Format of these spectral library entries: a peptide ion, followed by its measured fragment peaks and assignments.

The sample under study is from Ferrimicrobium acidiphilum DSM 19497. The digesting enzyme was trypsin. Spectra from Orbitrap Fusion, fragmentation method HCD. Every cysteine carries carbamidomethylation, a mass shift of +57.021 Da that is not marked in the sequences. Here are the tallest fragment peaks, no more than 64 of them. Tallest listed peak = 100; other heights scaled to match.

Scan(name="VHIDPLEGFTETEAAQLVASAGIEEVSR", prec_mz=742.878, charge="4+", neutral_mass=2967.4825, x=[169.887, 173.408, 232.481, 262.153, 347.809, 393.293, 431.233, 465.249, 490.263, 504.765, 545.158, 551.069, 555.286, 555.904, 558.239, 574.278, 610.799, 611.301, 619.306, 645.666, 670.840, 726.355, 732.383, 734.852, 735.364, 761.374, 761.864, 789.412, 797.391, 804.427, 805.410, 838.400, 860.450, 860.903, 861.443, 869.924, 917.467, 917.961, 926.467, 926.963, 947.483, 1008.519, 1018.519, 1110.579, 1117.588, 1230.695, 1231.691], height=[6, 10, 7, 10, 7, 6, 8, 9, 15, 9, 6, 9, 10, 7, 8, 9, 7, 8, 42, 8, 11, 14, 16, 10, 12, 10, 13, 100, 9, 29, 13, 12, 41, 12, 71, 19, 10, 18, 10, 20, 49, 32, 71, 9, 30, 9, 10], annotation=["", "", "", "y2", "", "", "b8++", "b4", "y4", "b9++", "", "", "b10++", "", "", "", "b11-H2O++", "b11-H2O++ isotope", "y5", "", "", "", "y6", "b13++", "", "b14-H2O++", "", "y7", "", "b7", "", "", "y8", "", "b8", "b16++", "b17-H2O++", "", "b17++", "b17++ isotope", "y9", "b9", "y10", "", "y11", "", ""])
Est. probability: 0.99